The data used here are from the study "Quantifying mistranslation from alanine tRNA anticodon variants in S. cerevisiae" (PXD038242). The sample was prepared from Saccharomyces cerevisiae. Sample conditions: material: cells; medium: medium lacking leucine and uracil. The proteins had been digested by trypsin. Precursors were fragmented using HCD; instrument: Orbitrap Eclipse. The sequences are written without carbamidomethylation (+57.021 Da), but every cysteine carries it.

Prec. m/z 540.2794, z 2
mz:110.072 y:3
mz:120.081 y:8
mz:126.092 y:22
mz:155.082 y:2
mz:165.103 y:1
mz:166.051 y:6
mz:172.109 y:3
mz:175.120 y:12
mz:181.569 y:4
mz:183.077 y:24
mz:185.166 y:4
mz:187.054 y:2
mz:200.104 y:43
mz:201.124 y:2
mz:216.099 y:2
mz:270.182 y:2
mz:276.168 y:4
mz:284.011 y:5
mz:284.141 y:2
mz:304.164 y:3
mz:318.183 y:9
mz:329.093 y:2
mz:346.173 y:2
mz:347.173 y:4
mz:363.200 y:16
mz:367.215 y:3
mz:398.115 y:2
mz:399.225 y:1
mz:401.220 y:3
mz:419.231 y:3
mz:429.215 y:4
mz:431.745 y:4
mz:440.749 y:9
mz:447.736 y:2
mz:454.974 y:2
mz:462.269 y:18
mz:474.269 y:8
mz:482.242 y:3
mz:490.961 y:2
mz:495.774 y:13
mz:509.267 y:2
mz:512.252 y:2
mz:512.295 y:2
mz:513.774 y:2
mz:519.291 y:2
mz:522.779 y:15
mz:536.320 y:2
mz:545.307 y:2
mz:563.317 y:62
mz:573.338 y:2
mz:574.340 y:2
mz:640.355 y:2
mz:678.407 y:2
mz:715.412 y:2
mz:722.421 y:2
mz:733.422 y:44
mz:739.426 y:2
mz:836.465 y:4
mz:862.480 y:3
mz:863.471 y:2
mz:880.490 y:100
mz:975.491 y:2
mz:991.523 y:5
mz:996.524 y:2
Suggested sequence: NENSVVYVR
P(correct): 0.90
Formula: C46H74N14O16; Mass error: +3.3 ppm; Share of listed intensity explained: 5%; Bond coverage: 4 of 8; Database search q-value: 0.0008; Source protein: Protein phosphatase 2C homolog 4 (PTC4, P38089); Residues: 54-62; Protein's organism: Saccharomyces cerevisiae
Annotated peaks:
175.120,y1
216.099,a2
519.291,y4-NH3
536.320,y4
722.421,y6
836.465,y7